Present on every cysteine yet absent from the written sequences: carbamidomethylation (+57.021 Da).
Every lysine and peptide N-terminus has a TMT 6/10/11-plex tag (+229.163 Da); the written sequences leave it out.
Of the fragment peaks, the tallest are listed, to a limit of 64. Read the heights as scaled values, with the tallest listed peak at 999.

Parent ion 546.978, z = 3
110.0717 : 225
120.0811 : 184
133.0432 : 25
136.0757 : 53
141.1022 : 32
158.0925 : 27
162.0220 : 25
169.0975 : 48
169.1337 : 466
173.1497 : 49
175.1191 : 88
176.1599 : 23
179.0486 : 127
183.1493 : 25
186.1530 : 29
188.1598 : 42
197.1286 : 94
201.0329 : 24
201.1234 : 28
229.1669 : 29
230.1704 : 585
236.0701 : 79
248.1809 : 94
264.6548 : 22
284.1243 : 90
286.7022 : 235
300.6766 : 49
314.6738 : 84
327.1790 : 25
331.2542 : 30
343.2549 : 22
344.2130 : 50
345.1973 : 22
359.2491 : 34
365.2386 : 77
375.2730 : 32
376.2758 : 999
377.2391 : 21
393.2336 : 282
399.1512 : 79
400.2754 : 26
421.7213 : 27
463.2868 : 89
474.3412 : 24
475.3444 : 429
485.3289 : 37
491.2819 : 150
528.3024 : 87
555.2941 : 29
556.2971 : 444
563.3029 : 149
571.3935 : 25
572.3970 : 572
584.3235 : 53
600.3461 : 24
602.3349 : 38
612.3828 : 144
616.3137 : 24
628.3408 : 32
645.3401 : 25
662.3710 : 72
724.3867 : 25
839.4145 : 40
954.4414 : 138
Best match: YYPADDIPVK
Assignment confidence: confident
PTMs: only the fixed ones
Elemental formula: C72[13C]8H121N13[15N]2O21
Explained intensity: 66%
Bonds covered: 8 of 9
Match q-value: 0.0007
Protein: 60S ribosomal protein L6 (EHUX00137_LOCUS25128, A0A7S3WJL4)
Location: 19-28
Organism: Emiliania huxleyi
Neutral mass: 1637.912 Da
Residues whose order the peaks leave open: P3-A4
Identified fragments:
110.0717 : 225 [unassigned]
120.0811 : 184 [unassigned]
133.0432 : 25 [unassigned]
136.0757 : 53 [immonium Y]
141.1022 : 32 [int. PA-CO]
158.0925 : 27 [unassigned]
162.0220 : 25 [unassigned]
169.0975 : 48 [int. PA]
169.1337 : 466 [int. PV-CO]
173.1497 : 49 [unassigned]
175.1191 : 88 [unassigned]
176.1599 : 23 [unassigned]
179.0486 : 127 [unassigned]
183.1493 : 25 [unassigned]
186.1530 : 29 [unassigned]
188.1598 : 42 [unassigned]
197.1286 : 94 [int. PV]
201.0329 : 24 [unassigned]
201.1234 : 28 [unassigned]
229.1669 : 29 [unassigned]
230.1704 : 585 [whole tag]
236.0701 : 79 [unassigned]
248.1809 : 94 [unassigned]
264.6548 : 22 [unassigned]
284.1243 : 90 [int. PAD]
286.7022 : 235 [y3^2]
300.6766 : 49 [unassigned]
314.6738 : 84 [unassigned]
327.1790 : 25 [unassigned]
331.2542 : 30 [unassigned]
343.2549 : 22 [unassigned]
344.2130 : 50 [unassigned]
345.1973 : 22 [unassigned]
359.2491 : 34 [y1-NH3]
365.2386 : 77 [a1]
375.2730 : 32 [unassigned]
376.2758 : 999 [y1]
377.2391 : 21 [unassigned]
393.2336 : 282 [b1]
399.1512 : 79 [int. PADD]
400.2754 : 26 [unassigned]
421.7213 : 27 [unassigned]
463.2868 : 89 [unassigned]
474.3412 : 24 [unassigned]
475.3444 : 429 [y2]
485.3289 : 37 [unassigned]
491.2819 : 150 [unassigned]
528.3024 : 87 [a2]
555.2941 : 29 [unassigned]
556.2971 : 444 [b2]
563.3029 : 149 [unassigned]
571.3935 : 25 [unassigned]
572.3970 : 572 [y3]
584.3235 : 53 [unassigned]
600.3461 : 24 [unassigned]
602.3349 : 38 [unassigned]
612.3828 : 144 [unassigned]
616.3137 : 24 [unassigned]
628.3408 : 32 [unassigned]
645.3401 : 25 [unassigned]
662.3710 : 72 [unassigned]
724.3867 : 25 [b4]
839.4145 : 40 [b5]
954.4414 : 138 [b6]

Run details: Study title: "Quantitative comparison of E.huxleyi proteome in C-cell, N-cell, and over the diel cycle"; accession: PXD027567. Material from Emiliania huxleyi was analysed. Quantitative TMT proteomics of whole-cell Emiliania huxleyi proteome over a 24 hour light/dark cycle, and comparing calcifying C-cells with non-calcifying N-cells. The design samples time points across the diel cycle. Digestion: trypsin. Tandem mass spectra were obtained on Q Exactive HF by means of HCD fragmentation.